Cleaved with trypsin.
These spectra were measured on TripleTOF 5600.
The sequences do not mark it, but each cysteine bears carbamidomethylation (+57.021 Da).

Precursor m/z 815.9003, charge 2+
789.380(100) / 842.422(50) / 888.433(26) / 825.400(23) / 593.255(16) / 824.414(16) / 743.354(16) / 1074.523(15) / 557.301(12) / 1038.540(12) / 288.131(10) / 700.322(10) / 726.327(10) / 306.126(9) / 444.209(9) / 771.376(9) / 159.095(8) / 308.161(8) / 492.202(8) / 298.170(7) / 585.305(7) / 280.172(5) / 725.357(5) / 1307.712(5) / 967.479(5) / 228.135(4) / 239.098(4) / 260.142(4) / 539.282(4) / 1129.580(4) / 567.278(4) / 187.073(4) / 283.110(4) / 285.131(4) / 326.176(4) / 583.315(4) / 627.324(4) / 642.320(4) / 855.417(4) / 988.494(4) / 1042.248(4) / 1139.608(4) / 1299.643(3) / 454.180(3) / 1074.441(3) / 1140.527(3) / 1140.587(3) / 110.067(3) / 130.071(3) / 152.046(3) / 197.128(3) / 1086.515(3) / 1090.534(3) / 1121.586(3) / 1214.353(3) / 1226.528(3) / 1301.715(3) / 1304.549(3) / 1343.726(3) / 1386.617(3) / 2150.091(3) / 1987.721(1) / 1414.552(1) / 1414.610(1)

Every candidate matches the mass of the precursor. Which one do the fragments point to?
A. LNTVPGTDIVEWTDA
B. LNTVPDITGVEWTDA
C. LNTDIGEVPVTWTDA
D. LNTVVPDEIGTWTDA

Best fit: C
b and y ions matched to peaks: 4 for A, 4 for B, 13 for C and 6 for D.

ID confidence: 99%
Annotated peaks: 789.380 is y7 | 842.422 is b8 | 888.433 is y8 | 825.400 is b8-17 | 593.255 is y5 | 824.414 is b8-18 | 743.354 is b7 | 1074.523 is y10 | 557.301 is b5 | 1038.540 is b10 | 726.327 is b7-17 | 306.126 is y3 | 444.209 is b4 | 771.376 is y7-18 | 492.202 is y4 | 585.305 is internal PVTWT | 725.357 is b7-18 | 228.135 is b2 | 539.282 is b5-18 | 187.073 is y2-18 | 1139.608 is b11 | 197.128 is internal VP | 1121.586 is b11-18